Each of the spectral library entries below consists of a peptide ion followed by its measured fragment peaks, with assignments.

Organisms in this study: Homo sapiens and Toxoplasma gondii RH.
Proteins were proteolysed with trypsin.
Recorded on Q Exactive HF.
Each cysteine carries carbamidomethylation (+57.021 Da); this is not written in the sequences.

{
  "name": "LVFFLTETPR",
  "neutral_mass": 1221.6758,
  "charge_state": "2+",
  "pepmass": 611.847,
  "msms": [[110.072, 20], [120.081, 82, "imm F"], [129.102, 21], [136.076, 19], [147.113, 16], [175.119, 32, "y1"], [185.165, 57, "a2"], [213.160, 48, "b2"], [226.119, 11], [233.165, 15], [255.146, 21, "y2-17"], [267.150, 47, "internal FF-28"], [272.172, 21, "y2"], [295.144, 41, "internal FF"], [338.150, 12], [343.209, 20], [360.229, 18, "b3"], [373.221, 33, "y3"], [408.228, 17, "internal FFL"], [458.240, 13], [475.288, 21], [498.235, 18], [502.260, 47, "y4"], [513.318, 14], [539.325, 15], [554.256, 20], [559.281, 18], [574.358, 17], [603.311, 306, "y5"], [661.340, 27], [676.314, 24], [698.376, 24], [704.351, 42], [716.395, 481, "y6"], [803.437, 30], [863.464, 509, "y7"], [884.491, 87], [962.444, 65], [966.500, 109], [1010.532, 999, "y8"]]
}
P(correct): 99%

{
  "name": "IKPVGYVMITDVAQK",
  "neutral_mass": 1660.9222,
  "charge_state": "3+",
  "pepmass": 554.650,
  "msms": [[129.103, 75, "y1-18"], [189.087, 133, "internal TD-28"], [200.140, 103], [217.082, 99, "internal TD"], [258.145, 62, "y2-17"], [329.183, 64, "y3-17"], [346.210, 131, "y3"], [389.220, 109], [417.216, 134, "internal PVGY"], [445.278, 165, "y4"], [502.326, 130], [516.283, 190, "internal PVGYV"], [520.202, 122], [545.311, 94], [560.305, 219, "y5"], [573.304, 180], [631.370, 246], [633.292, 102], [641.365, 67, "b6-17"], [644.374, 81], [647.323, 118, "internal PVGYVM"], [658.396, 165, "b6"], [661.353, 855, "y6"], [672.376, 178], [714.414, 63], [757.465, 294, "b7"], [760.400, 75], [771.372, 223], [774.435, 549, "y7"], [778.435, 400], [803.418, 80], [875.454, 291], [884.451, 309], [888.495, 312, "b8"], [892.479, 999], [905.476, 535, "y8"], [908.471, 95], [986.492, 62], [1004.516, 165], [1033.478, 63]]
}
P(correct): 99%